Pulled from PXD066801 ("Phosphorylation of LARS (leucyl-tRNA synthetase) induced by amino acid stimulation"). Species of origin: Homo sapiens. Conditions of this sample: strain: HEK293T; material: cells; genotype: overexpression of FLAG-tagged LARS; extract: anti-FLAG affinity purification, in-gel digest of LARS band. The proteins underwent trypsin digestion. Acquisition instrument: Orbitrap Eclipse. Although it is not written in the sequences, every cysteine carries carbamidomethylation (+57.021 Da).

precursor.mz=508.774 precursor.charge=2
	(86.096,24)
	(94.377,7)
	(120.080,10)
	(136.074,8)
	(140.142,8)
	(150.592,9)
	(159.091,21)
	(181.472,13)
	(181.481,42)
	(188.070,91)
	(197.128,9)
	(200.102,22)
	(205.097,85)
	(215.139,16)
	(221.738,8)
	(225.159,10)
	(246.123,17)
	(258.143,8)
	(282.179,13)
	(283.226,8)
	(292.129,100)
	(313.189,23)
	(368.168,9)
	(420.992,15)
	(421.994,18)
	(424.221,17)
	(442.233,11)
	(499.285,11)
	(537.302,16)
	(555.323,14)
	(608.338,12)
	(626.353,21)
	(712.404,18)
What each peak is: y1+ +W = 205.097; y2+ +S = 292.129; b4+ = 442.233; b5+ +L = 555.323; b6+ +A = 626.353; b4-H2O+ = 424.221; b5-H2O+ = 537.302; b6-H2O+ = 608.338; a2+ = 215.139; int. AQ = 200.102; int. AVS = 258.143; int. IAQ = 313.189; immonium L/I = 86.096; immonium W = 159.091
Candidate: EIAQLAVSW, secure
Modifications: none
Share of listed intensity explained: 55%
Cleavages seen: 5 of 8
Neutral mass: 1015.533 Da
Cleavage: one end was not made by the enzyme